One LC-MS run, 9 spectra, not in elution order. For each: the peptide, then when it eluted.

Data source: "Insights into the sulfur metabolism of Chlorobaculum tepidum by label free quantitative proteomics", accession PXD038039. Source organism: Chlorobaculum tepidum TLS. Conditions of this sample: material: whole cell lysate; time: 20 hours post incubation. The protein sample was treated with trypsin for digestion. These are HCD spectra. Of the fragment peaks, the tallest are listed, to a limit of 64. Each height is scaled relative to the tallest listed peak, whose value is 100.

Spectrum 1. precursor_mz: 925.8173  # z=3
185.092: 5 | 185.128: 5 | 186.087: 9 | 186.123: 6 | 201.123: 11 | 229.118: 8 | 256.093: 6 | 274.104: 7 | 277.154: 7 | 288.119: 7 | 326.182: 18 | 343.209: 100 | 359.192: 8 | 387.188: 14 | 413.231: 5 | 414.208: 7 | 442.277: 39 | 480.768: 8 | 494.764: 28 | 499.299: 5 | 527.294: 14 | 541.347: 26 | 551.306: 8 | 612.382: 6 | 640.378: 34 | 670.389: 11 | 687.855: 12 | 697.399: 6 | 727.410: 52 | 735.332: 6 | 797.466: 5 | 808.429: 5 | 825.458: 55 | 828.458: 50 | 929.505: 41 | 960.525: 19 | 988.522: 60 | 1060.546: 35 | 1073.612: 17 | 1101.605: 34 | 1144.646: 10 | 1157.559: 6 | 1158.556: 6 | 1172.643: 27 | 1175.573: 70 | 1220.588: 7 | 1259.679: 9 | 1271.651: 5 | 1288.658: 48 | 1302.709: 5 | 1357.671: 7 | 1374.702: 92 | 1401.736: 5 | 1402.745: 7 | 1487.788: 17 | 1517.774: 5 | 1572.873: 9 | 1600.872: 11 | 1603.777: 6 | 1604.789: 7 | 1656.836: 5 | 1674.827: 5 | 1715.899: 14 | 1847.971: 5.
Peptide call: REQLLGQYLASDIIDMTTGEVVPAR (high)
Fragment ions:
y3 343.209
y4 442.277
y5 541.347
y6 670.389
y7 727.410
y8 828.458
y9 929.505
y10 1060.546
y11 1175.573
y12 1288.658
y13 1401.736
y16 1674.827
b3 414.208
b4 527.294
b5 640.378
b6 697.399
b7 825.458
b7++ 413.231
b8 988.522
b8++ 494.764
b9 1101.605
b9++ 551.306
b10 1172.643
b11 1259.679
b12 1374.702
b12++ 687.855
b13 1487.788
b14 1600.872
b15 1715.899
y3-NH3 326.182
y11-H2O 1157.559
y11-NH3 1158.556
y16-H2O 1656.836
b7-NH3 808.429
b12-NH3 1357.671
a4 499.299
a5 612.382
a7 797.466
a8 960.525
a9 1073.612
a10 1144.646
a14 1572.873
int(LA) 185.128
int(GQ) 186.087
int(DI-CO) 201.123
int(DI) 229.118
int(ASD-H2O) 256.093
int(ASD) 274.104
int(YL) 277.154
int(TGE) 288.119
int(LASD) 387.188
y13 isotope 1402.745
RT: 183.6 min

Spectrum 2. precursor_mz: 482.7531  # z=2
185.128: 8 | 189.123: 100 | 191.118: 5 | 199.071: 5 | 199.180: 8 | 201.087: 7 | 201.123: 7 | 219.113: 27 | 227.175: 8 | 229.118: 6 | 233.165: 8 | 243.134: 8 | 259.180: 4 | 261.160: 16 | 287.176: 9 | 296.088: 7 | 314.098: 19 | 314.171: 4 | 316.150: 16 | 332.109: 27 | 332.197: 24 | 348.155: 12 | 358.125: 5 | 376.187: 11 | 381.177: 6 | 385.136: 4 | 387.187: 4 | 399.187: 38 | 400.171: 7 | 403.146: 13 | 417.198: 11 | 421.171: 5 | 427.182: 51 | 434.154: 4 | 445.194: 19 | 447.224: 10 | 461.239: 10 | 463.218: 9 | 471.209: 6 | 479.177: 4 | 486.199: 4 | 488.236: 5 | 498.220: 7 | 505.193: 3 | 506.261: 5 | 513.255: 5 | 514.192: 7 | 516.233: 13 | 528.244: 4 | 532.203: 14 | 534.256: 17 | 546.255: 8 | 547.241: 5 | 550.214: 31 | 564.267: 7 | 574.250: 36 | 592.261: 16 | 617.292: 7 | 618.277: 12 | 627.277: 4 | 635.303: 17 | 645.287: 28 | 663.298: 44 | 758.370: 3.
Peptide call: ESDIFAILG (high)
Fragment ions:
y2 189.123
b3 332.109
b4 445.194
b5 592.261
b6 663.298
b2-H2O 199.071
b3-H2O 314.098
b4-H2O 427.182
b5-H2O 574.250
b6-H2O 645.287
b7-H2O 758.370
a4 417.198
a5 564.267
a6 635.303
int(AI) 185.128
int(FA-CO) 191.118
int(IL-CO) 199.180
int(DI-CO) 201.123
int(FA) 219.113
int(IL) 227.175
int(DI) 229.118
int(IF-CO) 233.165
int(IF) 261.160
int(SDI) 316.150
int(IFA) 332.197
int(DIF) 376.187
int(DIFA) 447.224
int(SDIF) 463.218
RT: 171.5 min

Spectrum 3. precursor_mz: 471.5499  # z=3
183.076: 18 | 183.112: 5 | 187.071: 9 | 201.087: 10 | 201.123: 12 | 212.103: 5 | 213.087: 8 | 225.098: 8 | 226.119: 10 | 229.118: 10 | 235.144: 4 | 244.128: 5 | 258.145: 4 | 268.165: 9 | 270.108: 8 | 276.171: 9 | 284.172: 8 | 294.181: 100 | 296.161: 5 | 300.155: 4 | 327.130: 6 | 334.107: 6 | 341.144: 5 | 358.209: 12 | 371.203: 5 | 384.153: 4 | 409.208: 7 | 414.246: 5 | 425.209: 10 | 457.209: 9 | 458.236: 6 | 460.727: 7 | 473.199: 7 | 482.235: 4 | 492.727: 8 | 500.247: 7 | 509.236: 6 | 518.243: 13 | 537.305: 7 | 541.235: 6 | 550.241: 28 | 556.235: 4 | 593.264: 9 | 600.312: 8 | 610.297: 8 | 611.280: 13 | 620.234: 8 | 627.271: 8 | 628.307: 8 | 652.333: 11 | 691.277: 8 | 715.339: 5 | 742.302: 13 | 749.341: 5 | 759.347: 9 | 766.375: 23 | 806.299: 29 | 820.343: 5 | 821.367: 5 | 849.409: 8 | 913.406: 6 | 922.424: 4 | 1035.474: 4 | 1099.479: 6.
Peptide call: EAIDAM[+15.9949]NDKDFK (high)
Fragment ions:
y2 294.181
y3 409.208
y4 537.305
y5 652.333
y6 766.375
y7 913.406
y7++ 457.209
y8++ 492.727
y9 1099.479
y9++ 550.241
b2 201.087
y2-H2O 276.171
y6-NH3 749.341
y7-CH4SO 849.409
y7-CH4SO++ 425.209
y8-CH4SO++ 460.727
y9-CH4SO 1035.474
y9-CH4SO++ 518.243
y9-H2O++ 541.235
b2-H2O 183.076
b3-H2O 296.161
int(AID) 300.155
int(DAM[+15.9949]) 334.107
int(NDKD) 473.199
RT: 61.0 min

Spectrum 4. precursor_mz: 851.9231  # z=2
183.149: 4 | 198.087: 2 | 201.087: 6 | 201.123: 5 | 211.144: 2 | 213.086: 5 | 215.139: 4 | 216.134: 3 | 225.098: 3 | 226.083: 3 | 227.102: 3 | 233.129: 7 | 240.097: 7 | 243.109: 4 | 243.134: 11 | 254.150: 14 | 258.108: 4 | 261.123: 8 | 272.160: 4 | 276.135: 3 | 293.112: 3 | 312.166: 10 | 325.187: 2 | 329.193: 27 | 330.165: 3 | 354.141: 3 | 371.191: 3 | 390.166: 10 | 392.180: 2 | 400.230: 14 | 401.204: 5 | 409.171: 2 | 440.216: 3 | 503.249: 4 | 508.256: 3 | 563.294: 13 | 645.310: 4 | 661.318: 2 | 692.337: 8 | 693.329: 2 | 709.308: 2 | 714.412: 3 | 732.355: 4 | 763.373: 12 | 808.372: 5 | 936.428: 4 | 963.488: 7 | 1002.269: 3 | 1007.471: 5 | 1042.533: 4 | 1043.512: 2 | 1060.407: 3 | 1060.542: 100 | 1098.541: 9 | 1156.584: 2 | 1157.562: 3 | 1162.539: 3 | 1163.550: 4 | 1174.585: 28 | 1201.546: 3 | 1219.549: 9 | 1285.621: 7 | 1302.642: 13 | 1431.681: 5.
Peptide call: ASLEQNPLSAEYAPGR (high)
Fragment ions:
y3 329.193
y4 400.230
y5 563.294
y6 692.337
y7 763.373
y9 963.488
y10 1060.542
y11 1174.585
y12 1302.642
y13 1431.681
b3 272.160
b4 401.204
y3-NH3 312.166
y10-H2O 1042.533
y10-NH3 1043.512
y11-H2O 1156.584
y11-NH3 1157.562
b3-H2O 254.150
int(PL-CO) 183.149
int(AE) 201.087
int(SL) 201.123
int(PL) 211.144
int(LE-CO) 215.139
int(EQ-H2O) 240.097
int(QN) 243.109
int(LE) 243.134
int(EQ) 258.108
int(EY) 293.112
int(NPL) 325.187
int(SLE) 330.165
int(LEQ) 371.191
int(PLSAEY) 661.318
RT: 99.2 min

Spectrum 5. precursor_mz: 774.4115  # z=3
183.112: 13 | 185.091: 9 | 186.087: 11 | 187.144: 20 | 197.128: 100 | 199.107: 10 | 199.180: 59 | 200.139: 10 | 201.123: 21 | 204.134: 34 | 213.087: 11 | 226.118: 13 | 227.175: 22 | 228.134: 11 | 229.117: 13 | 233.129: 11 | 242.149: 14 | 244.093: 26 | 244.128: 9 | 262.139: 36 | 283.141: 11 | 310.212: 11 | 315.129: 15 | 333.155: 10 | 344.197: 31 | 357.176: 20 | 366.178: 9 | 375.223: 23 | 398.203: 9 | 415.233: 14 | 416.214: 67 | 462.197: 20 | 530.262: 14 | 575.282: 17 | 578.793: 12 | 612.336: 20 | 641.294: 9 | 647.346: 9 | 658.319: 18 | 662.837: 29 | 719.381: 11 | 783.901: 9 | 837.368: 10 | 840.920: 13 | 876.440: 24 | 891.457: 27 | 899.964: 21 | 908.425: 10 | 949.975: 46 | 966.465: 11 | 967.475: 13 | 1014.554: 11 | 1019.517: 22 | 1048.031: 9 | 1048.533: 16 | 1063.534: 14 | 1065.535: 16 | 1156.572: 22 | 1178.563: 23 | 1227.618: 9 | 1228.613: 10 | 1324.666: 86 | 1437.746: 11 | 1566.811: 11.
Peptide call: LLPVFANELPAHQGMQSLIDK (fairly high)
Fragment ions:
y2 262.139
y3 375.223
y8 891.457
y9 1019.517
y10 1156.572
y10++ 578.793
y11 1227.618
y12 1324.666
y12++ 662.837
y13 1437.746
y13++ 719.381
y14++ 783.901
y15++ 840.920
y16++ 876.440
y17++ 949.975
y19++ 1048.031
b2 227.175
y2-H2O 244.128
a2 199.180
int(LPV) 310.212
int(ANE) 315.129
int(FAN) 333.155
int(PVF) 344.197
int(NEL) 357.176
int(PVFA) 415.233
int(FANE) 462.197
int(PVFANE) 658.319
y19++ isotope 1048.533
y11 isotope 1228.613
RT: 157.7 min

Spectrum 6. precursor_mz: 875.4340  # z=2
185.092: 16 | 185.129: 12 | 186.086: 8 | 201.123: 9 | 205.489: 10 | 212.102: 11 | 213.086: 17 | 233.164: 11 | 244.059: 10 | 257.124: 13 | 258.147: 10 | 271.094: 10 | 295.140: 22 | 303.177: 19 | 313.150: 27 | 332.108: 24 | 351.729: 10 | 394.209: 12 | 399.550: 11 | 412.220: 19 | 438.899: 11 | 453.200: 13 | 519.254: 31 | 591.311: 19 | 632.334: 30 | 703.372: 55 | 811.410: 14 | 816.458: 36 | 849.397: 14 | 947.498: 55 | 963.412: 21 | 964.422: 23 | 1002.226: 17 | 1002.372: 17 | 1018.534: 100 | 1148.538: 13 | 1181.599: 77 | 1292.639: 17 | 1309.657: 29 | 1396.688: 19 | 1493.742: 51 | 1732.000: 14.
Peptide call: AANPSQYAMIAISEGAR (high)
Fragment ions:
y3 303.177
y5 519.254
y6 632.334
y7 703.372
y8 816.458
y9 947.498
y10 1018.534
y11 1181.599
y12 1309.657
y13 1396.688
y14 1493.742
b3 257.124
y12-NH3 1292.639
int(PS) 185.092
int(IA) 185.129
int(AN) 186.086
int(IS) 201.123
int(NP) 212.102
int(PSQ-H2O) 295.140
int(PSQ) 313.150
RT: 123.9 min

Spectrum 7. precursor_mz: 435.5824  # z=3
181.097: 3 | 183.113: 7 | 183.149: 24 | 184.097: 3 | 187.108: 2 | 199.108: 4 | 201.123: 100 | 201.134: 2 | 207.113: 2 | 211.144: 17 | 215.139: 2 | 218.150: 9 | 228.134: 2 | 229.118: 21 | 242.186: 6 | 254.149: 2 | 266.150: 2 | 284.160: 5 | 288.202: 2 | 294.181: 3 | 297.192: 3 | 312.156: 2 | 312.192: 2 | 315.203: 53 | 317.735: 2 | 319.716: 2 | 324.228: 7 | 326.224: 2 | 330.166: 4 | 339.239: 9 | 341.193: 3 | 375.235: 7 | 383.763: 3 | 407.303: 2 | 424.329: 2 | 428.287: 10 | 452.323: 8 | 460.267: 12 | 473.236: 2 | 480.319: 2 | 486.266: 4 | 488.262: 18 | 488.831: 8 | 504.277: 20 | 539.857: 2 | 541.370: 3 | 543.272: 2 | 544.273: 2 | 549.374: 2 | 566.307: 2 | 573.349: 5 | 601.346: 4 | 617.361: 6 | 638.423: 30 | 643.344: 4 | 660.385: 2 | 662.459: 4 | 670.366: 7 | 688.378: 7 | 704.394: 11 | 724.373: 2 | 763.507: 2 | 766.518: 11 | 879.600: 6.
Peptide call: RPSFISIESLR (high)
Fragment ions:
y2 288.202
y3 375.235
y4 504.277
y5 617.361
y6 704.394
b3 341.193
b4 488.262
b5 601.346
b6 688.378
y4-H2O 486.266
y10-NH3++ 566.307
b6-H2O 670.366
a4 460.267
a5 573.349
a6 660.385
Probably co-isolated: DLTPLKPLLPAK, charge 3, m/z 435.94; its peaks: y2 218.150, b2 229.118, y3 315.203, b3 330.166, y4 428.287, y5 541.370, y6 638.423, y7 766.518, y8 879.600
RT: 125.0 min

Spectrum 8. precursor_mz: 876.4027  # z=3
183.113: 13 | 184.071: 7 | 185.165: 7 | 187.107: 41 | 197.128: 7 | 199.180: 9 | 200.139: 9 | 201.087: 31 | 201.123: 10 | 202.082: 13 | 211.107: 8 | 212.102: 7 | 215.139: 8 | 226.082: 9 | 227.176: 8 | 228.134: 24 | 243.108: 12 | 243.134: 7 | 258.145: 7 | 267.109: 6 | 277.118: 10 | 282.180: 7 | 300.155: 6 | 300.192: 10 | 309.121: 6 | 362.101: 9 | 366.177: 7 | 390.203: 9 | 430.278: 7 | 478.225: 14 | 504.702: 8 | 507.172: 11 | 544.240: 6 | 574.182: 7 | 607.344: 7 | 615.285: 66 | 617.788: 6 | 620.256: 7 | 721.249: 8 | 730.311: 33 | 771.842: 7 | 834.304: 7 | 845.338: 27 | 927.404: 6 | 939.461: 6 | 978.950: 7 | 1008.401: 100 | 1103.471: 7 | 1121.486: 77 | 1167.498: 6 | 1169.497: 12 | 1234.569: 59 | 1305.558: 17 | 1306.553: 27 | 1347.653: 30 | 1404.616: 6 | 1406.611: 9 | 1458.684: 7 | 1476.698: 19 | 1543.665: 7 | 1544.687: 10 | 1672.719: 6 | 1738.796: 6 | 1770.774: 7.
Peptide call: SVLNQTMDDFELLIYDDHSTDR (high)
Fragment ions:
y4 478.225
y5 615.285
y6 730.311
y7 845.338
y8 1008.401
y8++ 504.702
y9 1121.486
y10 1234.569
y10++ 617.788
y11 1347.653
y12 1476.698
y14 1738.796
y15++ 927.404
b2 187.107
b3 300.192
y9-H2O 1103.471
y12-H2O 1458.684
b3-H2O 282.180
int(LL-CO) 199.180
int(LN-CO) 200.139
int(EL-CO) 215.139
int(LL) 227.176
int(LN) 228.134
int(NQ) 243.108
int(EL) 243.134
int(FE) 277.118
int(MDD) 362.101
int(FEL) 390.203
int(DDFE) 507.172
RT: 176.6 min

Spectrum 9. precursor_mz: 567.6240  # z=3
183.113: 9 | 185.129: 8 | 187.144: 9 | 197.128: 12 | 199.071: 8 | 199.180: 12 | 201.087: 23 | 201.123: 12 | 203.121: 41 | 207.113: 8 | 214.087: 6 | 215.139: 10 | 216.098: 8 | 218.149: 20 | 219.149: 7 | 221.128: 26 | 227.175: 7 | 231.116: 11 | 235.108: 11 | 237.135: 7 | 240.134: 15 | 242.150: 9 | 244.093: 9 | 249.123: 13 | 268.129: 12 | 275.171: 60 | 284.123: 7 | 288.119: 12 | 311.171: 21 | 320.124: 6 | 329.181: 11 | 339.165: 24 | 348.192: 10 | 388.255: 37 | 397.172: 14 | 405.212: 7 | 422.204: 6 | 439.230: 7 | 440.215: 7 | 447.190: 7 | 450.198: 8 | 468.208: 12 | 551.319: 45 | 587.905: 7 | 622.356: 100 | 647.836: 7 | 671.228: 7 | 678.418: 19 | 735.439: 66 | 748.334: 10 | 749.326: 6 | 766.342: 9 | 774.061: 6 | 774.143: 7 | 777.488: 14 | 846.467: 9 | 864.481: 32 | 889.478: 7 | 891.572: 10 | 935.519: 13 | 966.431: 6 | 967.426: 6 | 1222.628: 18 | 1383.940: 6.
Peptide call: VMTFSEAAELAYLGAK (high)
Fragment ions:
y2 218.149
y3 275.171
y4 388.255
y5 551.319
y6 622.356
y7 735.439
y8 864.481
y9 935.519
y12 1222.628
b2 231.116
b7 766.342
b9 966.431
y2-NH3 201.123
y8-H2O 846.467
b7-H2O 748.334
a2 203.121
int(LA) 185.129
int(EA) 201.087
int(FS-CO) 207.113
int(TF-CO) 221.128
int(FS) 235.108
int(LGA) 242.150
int(TF) 249.123
int(SEA) 288.119
int(LAY) 348.192
int(AYLG) 405.212
b9 isotope 967.426
RT: 152.6 min